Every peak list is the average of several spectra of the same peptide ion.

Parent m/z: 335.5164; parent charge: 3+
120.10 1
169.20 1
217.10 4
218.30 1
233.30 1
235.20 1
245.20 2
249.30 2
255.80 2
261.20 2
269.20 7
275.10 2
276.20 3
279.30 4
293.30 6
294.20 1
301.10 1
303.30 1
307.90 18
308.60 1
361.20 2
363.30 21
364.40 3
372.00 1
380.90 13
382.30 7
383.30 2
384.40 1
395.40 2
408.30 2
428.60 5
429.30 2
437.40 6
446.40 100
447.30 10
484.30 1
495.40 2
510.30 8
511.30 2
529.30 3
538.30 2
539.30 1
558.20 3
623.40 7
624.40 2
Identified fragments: 217.10 -> a2 | 276.20 -> y2 | 363.30 -> y3 | 364.40 -> y3 iso1 | 380.90 -> y6^2+ | 382.30 -> b3 | 383.30 -> b3 iso1 | 437.40 -> y7-18^2+ | 446.40 -> y7^2+ | 510.30 -> y4 | 511.30 -> y4 iso1 | 623.40 -> y5
ID: IMHLFSTR, probability 99%
Mods: none
Formula: C45H73N13O11S
Monoisotopic mass: 1003.5273 Da
Explained intensity: 66%
Cleavages seen: 6 of 7
Organism: Escherichia coli

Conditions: The specimen is from Escherichia coli. Fragmentation technique: CID. The fragment scans are low resolution (about ±0.5 m/z).